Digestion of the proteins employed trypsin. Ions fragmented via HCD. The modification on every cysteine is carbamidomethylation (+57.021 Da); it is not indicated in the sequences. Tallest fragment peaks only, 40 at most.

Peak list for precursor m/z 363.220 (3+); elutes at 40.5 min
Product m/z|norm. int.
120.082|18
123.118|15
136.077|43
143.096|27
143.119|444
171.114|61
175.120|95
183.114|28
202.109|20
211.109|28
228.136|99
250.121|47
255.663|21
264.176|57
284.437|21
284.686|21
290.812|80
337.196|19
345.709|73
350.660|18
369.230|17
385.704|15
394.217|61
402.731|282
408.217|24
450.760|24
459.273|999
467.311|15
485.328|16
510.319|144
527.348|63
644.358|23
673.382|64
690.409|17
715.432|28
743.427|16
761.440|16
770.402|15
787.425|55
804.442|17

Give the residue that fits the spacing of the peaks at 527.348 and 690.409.
A gap of 163.061 fits tyrosine (Y), residue mass 163.063.

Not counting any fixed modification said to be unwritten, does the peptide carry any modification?
Negative.

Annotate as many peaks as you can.
175.120 is y1, 527.348 is y4, 264.176 is y4²⁺, 690.409 is y5, 345.709 is y5²⁺, 402.731 is y6²⁺, 459.273 is y7²⁺, 171.114 is b2, 510.319 is y4-NH3, 255.663 is y4-NH3²⁺, 673.382 is y5-NH3, 337.196 is y5-NH3²⁺, 787.425 is y6-NH3, 394.217 is y6-NH3²⁺, 450.760 is y7-NH3²⁺, 143.119 is a2, 228.136 is internal-LN, 136.077 is immonium Y

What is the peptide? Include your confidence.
{"GLLNYPRVR": "almost certain"}

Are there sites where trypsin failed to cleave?
The enzyme failed to cut after R7, giving a count of 1.

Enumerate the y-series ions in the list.
y1, y4, y5, y6 and y7.

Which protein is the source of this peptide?
Malonyl-CoA-acyl carrier protein transacylase, mitochondrial (MCAT, Q8IVS2), residues 80 to 88.

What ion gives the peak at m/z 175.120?
The peak at m/z 175.120 is y1: the last residue (R), charge 1+.